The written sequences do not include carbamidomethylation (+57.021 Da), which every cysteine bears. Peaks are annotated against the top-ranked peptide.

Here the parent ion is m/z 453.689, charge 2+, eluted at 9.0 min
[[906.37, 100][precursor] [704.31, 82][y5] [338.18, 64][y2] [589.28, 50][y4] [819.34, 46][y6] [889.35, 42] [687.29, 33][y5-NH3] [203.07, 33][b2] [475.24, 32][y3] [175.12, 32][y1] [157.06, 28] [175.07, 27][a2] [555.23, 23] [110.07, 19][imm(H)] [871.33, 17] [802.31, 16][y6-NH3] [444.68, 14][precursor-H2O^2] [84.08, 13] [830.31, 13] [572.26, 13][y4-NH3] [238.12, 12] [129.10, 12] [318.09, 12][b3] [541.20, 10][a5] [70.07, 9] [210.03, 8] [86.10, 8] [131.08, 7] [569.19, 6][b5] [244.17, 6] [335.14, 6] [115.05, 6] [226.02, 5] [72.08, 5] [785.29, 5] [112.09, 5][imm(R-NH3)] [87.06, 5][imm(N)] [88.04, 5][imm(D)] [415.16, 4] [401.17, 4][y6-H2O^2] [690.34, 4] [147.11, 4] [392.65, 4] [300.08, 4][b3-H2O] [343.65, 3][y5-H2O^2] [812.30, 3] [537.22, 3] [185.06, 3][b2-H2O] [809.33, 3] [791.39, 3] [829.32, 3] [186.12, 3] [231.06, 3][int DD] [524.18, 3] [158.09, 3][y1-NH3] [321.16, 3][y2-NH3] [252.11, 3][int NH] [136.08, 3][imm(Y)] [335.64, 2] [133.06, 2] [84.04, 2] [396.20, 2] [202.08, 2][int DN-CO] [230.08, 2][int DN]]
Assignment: SDDNHYR
Confidence: almost certain
Also possible: none close
PTMs: none
Theoretical neutral mass: 905.3628 Da
Backbone bonds with an ion: 6 of 6
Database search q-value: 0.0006
Observed mass: 905.363 Da
Order not fixed by the main ion series: none

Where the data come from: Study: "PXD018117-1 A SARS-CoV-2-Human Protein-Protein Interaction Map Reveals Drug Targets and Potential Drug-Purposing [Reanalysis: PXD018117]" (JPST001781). The sample was digested using trypsin. Instrument of acquisition: Q Exactive Plus.